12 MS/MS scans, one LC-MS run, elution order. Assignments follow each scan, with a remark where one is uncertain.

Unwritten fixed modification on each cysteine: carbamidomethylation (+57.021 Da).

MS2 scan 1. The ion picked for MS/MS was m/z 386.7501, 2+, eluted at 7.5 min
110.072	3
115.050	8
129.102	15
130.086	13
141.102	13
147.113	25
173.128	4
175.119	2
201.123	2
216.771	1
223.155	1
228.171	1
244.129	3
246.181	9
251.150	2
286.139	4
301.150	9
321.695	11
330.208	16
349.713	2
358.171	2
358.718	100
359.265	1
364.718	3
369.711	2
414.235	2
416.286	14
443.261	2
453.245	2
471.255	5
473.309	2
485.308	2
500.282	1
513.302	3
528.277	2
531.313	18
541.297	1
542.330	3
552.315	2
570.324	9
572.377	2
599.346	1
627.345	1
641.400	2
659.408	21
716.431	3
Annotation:
  147.113 y1
  246.181 y2
  416.286 y4
  531.313 y5
  659.408 y6
  330.208 y6^2+
  129.102 y1-H2O
  130.086 y1-NH3
  228.171 y2-H2O
  513.302 y5-H2O
  641.400 y6-H2O
  321.695 y6-NH3^2+
  286.139 internal DLG
  414.235 internal KDLG
Putative peptide: LKDLGVK
How sure: 85%
Molecular formula: C35H65N9O10; Residues whose order the peaks leave open: L4-G5

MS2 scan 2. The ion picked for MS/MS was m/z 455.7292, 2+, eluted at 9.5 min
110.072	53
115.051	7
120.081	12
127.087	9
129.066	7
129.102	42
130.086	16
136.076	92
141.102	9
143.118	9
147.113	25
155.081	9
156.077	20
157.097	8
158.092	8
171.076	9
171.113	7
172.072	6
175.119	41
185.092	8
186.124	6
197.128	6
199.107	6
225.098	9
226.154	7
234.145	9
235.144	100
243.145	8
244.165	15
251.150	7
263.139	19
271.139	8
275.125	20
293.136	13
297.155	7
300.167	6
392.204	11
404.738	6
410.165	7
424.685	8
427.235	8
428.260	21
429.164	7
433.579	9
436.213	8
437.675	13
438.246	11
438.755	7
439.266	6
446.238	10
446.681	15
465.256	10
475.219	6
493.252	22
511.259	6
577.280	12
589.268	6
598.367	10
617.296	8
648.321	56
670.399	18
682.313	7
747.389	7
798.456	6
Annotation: -
Putative peptide: unassigned

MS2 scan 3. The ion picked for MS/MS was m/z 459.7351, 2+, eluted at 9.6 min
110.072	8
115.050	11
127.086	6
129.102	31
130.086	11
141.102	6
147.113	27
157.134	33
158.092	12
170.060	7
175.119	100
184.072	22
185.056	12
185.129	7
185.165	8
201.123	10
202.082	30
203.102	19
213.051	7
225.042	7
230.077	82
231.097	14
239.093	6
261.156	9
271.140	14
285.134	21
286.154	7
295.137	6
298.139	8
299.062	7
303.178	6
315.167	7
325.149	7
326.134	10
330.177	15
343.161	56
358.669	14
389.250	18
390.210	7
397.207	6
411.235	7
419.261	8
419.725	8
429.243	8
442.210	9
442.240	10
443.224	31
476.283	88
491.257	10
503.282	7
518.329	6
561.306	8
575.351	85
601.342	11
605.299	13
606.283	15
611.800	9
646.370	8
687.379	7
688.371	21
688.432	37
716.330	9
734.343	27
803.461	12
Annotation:
  175.119 y1
  601.342 y6
  688.371 y7
  231.097 b2
  158.092 y1-NH3
  203.102 a2
Putative peptide: TESAVNAAR
How sure: 45%

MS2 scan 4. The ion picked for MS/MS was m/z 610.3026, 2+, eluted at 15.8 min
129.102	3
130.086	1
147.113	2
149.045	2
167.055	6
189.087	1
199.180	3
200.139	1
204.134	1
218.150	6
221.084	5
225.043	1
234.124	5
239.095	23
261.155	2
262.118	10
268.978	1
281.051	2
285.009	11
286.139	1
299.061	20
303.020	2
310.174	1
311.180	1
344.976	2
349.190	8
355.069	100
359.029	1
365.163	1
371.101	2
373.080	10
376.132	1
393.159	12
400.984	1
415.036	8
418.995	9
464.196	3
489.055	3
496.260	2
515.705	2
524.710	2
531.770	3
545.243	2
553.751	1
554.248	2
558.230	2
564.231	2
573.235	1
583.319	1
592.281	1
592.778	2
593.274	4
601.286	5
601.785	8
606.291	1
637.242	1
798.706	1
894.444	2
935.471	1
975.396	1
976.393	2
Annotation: -
Putative peptide: none found

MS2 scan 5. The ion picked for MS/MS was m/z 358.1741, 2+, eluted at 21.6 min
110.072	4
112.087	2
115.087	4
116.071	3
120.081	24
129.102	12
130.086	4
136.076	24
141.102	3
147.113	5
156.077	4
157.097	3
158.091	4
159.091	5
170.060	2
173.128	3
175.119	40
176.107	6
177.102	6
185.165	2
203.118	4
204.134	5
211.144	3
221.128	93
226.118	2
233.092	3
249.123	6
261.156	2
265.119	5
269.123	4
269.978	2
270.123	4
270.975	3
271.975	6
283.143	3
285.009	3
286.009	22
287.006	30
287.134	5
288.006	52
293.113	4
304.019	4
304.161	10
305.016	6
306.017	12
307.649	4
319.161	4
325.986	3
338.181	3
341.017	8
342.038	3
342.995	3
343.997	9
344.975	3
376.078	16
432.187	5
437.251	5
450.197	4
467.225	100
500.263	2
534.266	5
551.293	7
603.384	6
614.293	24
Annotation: -
Putative peptide: not identified

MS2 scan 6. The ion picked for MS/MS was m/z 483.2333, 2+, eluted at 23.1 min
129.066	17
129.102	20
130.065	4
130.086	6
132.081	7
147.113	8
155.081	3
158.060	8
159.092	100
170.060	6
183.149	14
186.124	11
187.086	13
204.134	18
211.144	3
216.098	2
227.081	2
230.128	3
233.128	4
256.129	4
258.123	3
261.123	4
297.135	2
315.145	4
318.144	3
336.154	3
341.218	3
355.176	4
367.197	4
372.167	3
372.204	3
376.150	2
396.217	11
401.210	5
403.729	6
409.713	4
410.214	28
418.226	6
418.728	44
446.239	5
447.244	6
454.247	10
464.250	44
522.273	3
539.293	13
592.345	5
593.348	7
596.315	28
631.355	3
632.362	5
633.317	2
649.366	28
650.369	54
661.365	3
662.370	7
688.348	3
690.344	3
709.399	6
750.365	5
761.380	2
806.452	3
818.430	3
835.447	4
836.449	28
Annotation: -
Putative peptide: no confident match
Some peaks fit a peptide that may have been co-isolated: GAWGKPYGK (2+), giving b2 129.066, y1 147.113, y2 204.134, b3 315.145, y3 367.197, b4 372.167, y4 464.250, y5 592.345, y6 649.366, y7 835.447

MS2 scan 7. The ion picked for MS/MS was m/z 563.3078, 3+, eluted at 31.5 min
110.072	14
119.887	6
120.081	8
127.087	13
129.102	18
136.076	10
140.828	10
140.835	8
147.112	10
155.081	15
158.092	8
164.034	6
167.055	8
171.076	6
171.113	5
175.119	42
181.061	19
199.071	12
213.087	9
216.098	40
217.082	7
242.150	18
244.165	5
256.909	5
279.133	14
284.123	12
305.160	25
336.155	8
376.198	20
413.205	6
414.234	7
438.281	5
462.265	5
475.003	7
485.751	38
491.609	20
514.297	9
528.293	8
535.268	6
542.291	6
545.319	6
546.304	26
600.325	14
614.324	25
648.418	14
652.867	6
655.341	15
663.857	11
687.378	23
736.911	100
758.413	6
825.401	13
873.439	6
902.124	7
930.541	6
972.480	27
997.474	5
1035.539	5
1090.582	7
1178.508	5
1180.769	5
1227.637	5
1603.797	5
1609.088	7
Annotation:
  147.112 y1
  825.401 y7
  413.205 y7^2+
  1035.539 y9
  652.867 y11^2+
  736.911 y13^2+
  491.609 y13^3+
  216.098 b2
  129.102 y1-H2O
  199.071 b2-NH3
  438.281 internal PALR
  648.418 internal PALRPI
  110.072 H immonium
Putative peptide: SQPALRPIPGQCHVK
How sure: 85%
Molecular formula: C73H122N24O20S; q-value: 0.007; Protein match: E3 ubiquitin-protein ligase (A0A0F7SQ62); Residues whose order the peaks leave open: S1-Q2, P3-A4, L5-R6, P7-I8, P9-V14

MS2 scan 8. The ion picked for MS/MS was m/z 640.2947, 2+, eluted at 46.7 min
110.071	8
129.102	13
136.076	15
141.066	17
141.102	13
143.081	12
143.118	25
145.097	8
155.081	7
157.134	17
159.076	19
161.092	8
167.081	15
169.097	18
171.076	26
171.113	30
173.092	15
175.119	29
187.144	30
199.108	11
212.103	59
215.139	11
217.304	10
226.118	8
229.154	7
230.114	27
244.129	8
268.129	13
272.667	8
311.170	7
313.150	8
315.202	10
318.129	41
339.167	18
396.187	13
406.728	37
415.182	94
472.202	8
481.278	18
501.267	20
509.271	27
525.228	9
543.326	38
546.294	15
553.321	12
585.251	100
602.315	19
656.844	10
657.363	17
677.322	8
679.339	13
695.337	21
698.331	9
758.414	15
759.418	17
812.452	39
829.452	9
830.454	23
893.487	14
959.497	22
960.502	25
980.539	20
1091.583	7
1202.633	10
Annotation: -
Putative peptide: no confident match

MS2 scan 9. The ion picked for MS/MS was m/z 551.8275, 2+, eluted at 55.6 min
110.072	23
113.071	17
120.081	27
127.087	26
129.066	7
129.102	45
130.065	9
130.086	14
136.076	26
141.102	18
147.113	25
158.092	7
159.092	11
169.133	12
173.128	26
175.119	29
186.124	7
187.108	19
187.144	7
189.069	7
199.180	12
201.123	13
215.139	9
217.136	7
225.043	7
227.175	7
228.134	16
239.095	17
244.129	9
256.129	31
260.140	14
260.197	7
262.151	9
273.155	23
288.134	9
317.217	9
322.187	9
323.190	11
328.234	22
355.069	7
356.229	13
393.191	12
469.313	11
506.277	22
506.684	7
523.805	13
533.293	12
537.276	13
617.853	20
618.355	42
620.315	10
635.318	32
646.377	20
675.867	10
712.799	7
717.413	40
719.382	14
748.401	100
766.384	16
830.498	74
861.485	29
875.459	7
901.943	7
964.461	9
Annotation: -
Putative peptide: no confident match

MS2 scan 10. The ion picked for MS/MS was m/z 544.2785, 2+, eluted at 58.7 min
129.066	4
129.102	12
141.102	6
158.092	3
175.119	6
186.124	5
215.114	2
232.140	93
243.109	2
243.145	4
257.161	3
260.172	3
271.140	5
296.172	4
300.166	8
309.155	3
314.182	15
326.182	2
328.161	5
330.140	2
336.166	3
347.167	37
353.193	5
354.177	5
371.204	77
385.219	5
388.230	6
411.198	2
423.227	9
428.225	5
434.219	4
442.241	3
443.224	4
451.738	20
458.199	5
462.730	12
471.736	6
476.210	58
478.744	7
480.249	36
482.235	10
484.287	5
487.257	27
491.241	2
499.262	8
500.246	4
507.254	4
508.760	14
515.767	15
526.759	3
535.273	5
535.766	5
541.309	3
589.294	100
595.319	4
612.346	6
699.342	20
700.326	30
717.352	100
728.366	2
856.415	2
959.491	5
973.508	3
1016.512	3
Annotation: -
Putative peptide: not identified

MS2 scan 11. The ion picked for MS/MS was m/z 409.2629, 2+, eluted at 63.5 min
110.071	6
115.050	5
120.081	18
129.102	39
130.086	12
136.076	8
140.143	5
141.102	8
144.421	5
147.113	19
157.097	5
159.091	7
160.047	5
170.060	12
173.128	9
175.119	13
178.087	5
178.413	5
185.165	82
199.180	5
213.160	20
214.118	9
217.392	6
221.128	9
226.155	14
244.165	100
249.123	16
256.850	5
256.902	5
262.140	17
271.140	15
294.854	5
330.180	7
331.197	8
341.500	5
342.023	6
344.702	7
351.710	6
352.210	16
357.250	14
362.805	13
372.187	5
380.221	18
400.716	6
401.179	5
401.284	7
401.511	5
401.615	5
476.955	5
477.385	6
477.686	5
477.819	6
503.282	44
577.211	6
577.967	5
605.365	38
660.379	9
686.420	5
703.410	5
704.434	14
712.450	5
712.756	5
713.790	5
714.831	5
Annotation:
  147.113 y1
  244.165 y2
  357.250 y3
  605.365 y5
  704.434 y6
  213.160 b2
  129.102 y1-H2O
  130.086 y1-NH3
  226.155 y2-H2O
  686.420 y6-H2O
  185.165 a2
  221.128 internal TF-CO
  249.123 internal TF
  120.081 F immonium
Putative peptide: IVTFLPK
How sure: 85%
Molecular formula: C41H68N8O9; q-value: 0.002; Protein match: Ribosomal protein l1 (A0A0F7SL31); Residues whose order the peaks leave open: T3-F4

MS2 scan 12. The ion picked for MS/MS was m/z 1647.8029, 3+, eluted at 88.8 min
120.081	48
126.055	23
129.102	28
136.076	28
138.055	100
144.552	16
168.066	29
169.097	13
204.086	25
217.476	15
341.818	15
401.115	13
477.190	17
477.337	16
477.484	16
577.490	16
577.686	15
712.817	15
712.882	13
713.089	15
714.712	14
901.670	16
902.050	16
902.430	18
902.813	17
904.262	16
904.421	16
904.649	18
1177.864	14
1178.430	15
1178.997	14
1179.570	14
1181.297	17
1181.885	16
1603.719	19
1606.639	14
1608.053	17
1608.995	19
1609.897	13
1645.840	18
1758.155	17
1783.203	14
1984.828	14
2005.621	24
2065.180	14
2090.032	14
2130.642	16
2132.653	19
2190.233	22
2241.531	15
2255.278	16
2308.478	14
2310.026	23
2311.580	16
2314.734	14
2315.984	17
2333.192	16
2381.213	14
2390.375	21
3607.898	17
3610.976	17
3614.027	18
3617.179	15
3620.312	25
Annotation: -
Putative peptide: no reliable match

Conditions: Sample: Phaffia rhodozyma. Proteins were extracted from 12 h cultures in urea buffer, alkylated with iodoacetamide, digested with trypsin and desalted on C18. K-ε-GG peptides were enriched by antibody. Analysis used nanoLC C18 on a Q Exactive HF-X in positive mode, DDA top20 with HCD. The sample: strain: CBS 6938; material: cells; time: 12 h culture; extract: K-ε-GG ubiquitin remnant peptide enrichment. Proteolytic enzyme: trypsin. The measurements used Q Exactive HF-X as the mass spectrometer and HCD for fragmentation.